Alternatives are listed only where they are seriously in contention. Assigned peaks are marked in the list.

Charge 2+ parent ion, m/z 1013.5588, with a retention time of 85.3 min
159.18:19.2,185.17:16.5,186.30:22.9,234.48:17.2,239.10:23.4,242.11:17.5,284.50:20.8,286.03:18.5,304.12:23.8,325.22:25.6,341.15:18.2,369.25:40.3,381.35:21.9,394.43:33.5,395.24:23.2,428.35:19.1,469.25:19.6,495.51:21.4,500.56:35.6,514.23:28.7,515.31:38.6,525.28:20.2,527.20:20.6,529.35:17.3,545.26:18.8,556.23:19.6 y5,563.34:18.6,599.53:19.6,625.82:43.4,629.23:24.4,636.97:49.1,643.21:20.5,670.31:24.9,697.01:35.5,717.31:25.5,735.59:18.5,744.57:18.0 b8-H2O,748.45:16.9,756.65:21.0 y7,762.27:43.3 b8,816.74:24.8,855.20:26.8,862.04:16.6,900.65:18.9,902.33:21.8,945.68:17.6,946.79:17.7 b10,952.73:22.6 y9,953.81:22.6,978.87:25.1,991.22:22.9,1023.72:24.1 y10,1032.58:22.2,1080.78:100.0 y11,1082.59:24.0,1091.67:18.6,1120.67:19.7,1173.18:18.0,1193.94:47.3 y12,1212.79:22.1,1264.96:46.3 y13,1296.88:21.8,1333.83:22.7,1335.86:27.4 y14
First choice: VANYATAAALGAPVSINPGLR (high)
Modified residues: none
Molecular formula: C90H148N26O27
Monoisotopic mass: 2025.1007 Da
Bonds covered: 8 of 20
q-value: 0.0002
From protein: Transcription-repair-coupling factor (mfd, Q9RU62)
Protein's organism: Deinococcus radiodurans
Measured neutral mass: 2025.103 Da
Residues the ladder does not order: V1-A7, P13-V14, S15-I16, N17-R21

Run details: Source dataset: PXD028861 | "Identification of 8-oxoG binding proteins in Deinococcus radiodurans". The origin of the sample is Deinococcus radiodurans R1 = ATCC 13939 = DSM 20539. Sample details: strain: R1 (ATCC 13939); material: whole-cell lysate; genotype: wild type; treatment: 8-oxoG-modified RNA bait; medium: TGY; time: harvested at OD600 0.8; extract: RNA affinity pull-down eluate. The proteins were cleaved with trypsin. Precursor fragmentation: HCD. Fragment m/z values are accurate only to about 0.5.